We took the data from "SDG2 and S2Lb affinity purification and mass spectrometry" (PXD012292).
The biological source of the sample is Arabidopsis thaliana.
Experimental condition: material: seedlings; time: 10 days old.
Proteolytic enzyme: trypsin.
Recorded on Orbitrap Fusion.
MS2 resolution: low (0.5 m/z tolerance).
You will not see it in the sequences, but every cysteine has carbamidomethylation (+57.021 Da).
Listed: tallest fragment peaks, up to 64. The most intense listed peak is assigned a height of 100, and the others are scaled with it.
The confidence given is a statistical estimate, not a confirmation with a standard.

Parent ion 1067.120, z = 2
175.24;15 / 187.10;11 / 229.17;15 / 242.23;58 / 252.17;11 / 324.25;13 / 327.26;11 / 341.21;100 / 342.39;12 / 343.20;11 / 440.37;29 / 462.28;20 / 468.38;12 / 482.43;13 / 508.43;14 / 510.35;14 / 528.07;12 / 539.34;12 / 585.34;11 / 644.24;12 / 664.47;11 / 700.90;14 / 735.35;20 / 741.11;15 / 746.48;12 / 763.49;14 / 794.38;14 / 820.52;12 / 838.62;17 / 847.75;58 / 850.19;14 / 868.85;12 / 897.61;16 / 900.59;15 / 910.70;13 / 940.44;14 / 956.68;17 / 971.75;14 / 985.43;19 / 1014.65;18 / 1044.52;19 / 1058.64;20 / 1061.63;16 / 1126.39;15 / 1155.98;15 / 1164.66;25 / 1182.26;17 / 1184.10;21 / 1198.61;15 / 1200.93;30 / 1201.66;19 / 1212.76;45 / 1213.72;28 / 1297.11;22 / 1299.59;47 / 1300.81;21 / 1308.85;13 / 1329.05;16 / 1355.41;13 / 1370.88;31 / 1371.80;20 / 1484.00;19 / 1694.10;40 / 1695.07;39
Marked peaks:
175.24 → y1+ +R
1212.76 → y10+
1299.59 → y11+ +S
1370.88 → y12+ +A
1484.00 → y13+ +L
1694.10 → y15+ +PL
847.75 → y15++
242.23 → b2+ +LQ
341.21 → b3+ +V
440.37 → b4+ +V
763.49 → b7+ +PLL
324.25 → b3-NH3+
746.48 → b7-NH3+
1213.72 → y10+ 13C
1371.80 → y12+ 13C
1695.07 → y15+ 13C
Candidate: LQVVPLLASPQLISELEQR
Match confidence: 90%
Also possible: none
PTMs: none | Calculated monoisotopic mass: 2132.2205 Da | Share of listed intensity explained: 43% | Cleavages seen: 8 of 18 | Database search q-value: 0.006 | Measured neutral mass: 2132.225 Da